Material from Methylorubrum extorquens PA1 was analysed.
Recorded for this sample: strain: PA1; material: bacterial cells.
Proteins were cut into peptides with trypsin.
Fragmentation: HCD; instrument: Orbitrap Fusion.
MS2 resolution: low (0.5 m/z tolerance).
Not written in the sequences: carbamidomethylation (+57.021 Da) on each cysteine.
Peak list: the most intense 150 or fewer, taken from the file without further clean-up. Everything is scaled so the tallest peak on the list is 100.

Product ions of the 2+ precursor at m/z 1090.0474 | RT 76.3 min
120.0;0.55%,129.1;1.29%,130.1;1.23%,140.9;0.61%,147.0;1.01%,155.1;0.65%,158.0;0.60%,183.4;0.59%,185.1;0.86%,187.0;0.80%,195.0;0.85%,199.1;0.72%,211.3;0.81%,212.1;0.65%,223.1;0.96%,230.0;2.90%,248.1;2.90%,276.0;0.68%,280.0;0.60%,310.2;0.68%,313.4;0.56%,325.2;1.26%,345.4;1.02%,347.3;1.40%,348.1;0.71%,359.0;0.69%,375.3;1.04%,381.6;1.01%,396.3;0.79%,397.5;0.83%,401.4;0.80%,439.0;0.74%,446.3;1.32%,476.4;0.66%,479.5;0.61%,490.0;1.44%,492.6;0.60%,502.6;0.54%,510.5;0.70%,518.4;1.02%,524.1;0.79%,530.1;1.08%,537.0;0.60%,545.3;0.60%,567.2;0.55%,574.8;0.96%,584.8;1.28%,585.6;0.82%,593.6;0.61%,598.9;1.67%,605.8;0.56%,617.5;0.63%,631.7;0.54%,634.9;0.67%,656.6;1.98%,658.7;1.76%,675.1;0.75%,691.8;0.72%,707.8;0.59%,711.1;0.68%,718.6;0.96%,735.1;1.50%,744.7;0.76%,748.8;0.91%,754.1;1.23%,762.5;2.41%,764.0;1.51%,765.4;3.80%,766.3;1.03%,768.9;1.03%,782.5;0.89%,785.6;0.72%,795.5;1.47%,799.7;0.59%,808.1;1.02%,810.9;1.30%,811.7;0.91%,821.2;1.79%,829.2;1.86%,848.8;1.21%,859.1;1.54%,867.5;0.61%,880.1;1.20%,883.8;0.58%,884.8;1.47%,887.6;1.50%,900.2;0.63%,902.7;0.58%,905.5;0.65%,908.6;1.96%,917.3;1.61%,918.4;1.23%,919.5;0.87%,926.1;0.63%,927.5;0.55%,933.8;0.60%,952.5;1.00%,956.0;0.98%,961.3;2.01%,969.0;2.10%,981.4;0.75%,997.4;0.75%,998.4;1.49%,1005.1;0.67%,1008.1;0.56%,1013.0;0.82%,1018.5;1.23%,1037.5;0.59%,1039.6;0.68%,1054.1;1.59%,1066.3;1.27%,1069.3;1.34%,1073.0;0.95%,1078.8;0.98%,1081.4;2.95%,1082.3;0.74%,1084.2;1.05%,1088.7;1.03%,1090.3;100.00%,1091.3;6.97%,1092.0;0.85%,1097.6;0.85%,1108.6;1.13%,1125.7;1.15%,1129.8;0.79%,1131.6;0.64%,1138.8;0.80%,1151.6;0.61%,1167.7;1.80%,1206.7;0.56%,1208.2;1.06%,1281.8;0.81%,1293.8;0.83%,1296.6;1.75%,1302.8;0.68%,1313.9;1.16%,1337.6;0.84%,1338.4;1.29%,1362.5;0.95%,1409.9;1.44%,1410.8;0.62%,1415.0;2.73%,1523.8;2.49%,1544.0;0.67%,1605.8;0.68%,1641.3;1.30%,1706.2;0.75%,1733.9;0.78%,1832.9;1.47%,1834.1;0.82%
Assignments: y2 +TK = 248.1, y4 +VV = 446.3, y6 +PL = 656.6, y8 +IN = 883.8, y10 +LE = 1125.7, y13 +GTM = 1415.0, y17^2+ = 981.4, b3 +AFR = 375.3, b6 +DCD = 765.4, b10 = 1167.7, b11 +E = 1296.6, b12 +I = 1409.9, b13 +N = 1523.8, b13^2+ = 762.5, b15 +PL = 1733.9, b16 +V = 1832.9, b16^2+ = 917.3, b8-H2O = 905.5, b9-NH3 = 1037.5, precursor-H2O^2+ = 1081.4, Imm-F = 120.0, b6 M+1 = 766.3, b12 M+1 = 1410.8, b16 M+1 = 1834.1
Best hit: AFRDCDGTMLEINPLVVTK (confident)
Molecular formula: C94H155N25O30S2
Calculated monoisotopic mass: 2178.0813 Da
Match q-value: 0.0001
Protein: Succinate--CoA ligase [ADP-forming] subunit beta (mtkA, A0A1S1P402)
Residues: 187-205
Observed mass: 2178.080 Da
Order taken from the database: A1-F2, D4-D6, G7-M9, P14-L15, T18-K19